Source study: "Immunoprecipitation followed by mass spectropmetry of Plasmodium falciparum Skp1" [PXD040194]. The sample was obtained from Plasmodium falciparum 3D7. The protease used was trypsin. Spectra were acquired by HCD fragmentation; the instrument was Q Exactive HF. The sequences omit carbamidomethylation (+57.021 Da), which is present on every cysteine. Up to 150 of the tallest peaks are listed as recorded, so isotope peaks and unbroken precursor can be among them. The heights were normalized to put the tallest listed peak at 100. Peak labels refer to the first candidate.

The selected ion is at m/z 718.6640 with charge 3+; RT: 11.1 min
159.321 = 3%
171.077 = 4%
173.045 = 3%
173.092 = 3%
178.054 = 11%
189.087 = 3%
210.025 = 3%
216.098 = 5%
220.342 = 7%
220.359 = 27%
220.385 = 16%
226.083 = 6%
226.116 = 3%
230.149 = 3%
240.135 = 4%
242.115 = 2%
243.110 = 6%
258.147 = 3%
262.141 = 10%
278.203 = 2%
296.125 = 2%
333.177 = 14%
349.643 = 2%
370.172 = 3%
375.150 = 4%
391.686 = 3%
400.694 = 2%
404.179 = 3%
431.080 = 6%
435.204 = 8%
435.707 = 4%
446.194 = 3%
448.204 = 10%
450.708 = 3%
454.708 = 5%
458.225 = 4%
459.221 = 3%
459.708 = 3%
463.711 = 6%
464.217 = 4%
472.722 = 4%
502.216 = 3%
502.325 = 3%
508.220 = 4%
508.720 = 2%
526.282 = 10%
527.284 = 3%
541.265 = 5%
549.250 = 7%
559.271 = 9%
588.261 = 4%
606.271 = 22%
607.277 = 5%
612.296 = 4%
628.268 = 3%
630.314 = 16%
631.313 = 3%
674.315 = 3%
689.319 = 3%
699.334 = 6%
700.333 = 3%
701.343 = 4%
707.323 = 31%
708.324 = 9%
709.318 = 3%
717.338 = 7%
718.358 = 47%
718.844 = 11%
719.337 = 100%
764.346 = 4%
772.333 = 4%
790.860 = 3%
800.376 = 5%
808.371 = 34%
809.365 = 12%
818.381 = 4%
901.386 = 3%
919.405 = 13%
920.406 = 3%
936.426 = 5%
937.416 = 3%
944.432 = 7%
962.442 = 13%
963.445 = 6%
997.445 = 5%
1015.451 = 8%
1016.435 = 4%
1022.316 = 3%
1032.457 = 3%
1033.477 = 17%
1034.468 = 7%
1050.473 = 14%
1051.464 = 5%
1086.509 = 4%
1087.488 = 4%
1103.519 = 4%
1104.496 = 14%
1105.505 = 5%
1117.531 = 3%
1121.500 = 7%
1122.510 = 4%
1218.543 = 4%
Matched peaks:
| m/z | ion |
|---|---|
| 262.141 | y2 |
| 333.177 | y3 |
| 448.204 | y4 |
| 549.250 | y5 |
| 606.271 | y6 |
| 707.323 | y7 |
| 808.371 | y8 |
| 936.426 | y9 |
| 1050.473 | y10 |
| 1121.500 | y11 |
| 258.147 | b2 |
| 458.225 | b4 |
| 559.271 | b5 |
| 630.314 | b6 |
| 818.381 | b8 |
| 962.442 | b10 |
| 1033.477 | b11 |
| 1104.496 | b12 |
| 1218.543 | b13 |
| 588.261 | y6-H2O |
| 689.319 | y7-H2O |
| 919.405 | y9-NH3 |
| 459.708 | y9-H2O++ |
| 1032.457 | y10-H2O |
| 240.135 | b2-H2O |
| 541.265 | b5-H2O |
| 612.296 | b6-H2O |
| 699.334 | b7-H2O |
| 800.376 | b8-H2O |
| 400.694 | b8-H2O++ |
| 944.432 | b10-H2O |
| 472.722 | b10-H2O++ |
| 1015.451 | b11-H2O |
| 1016.435 | b11-NH3 |
| 1086.509 | b12-H2O |
| 1087.488 | b12-NH3 |
| 230.149 | a2 |
| 171.077 | internal ST-H2O |
| 173.092 | internal AT |
| 189.087 | internal ST |
| 216.098 | internal SGA |
| 243.110 | internal NQ |
| 375.150 | internal TGTD |
| 607.277 | y6 iso1 |
| 631.313 | b6 iso1 |
| 700.333 | b7-H2O iso1 |
| 708.324 | y7 iso1 |
| 920.406 | y9-NH3 iso1 |
| 963.445 | b10 iso1 |
| 1105.505 | b12 iso1 |
| 1122.510 | y11 iso1 |
Peptide: KEEATASTSGAANQTTGTDADK 99%
Modifications: none
Formula: C84H140N26O40
Matched intensity: 50%
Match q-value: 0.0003
Protein: Polyadenylate-binding protein (PF3D7_1224300, Q8I5H4)
Protein positions: 270-291
Observed mass: 2152.970 Da
Residues the ladder does not order: K1-E2, E3-A4, S7-T8, S9-G10, D21-K22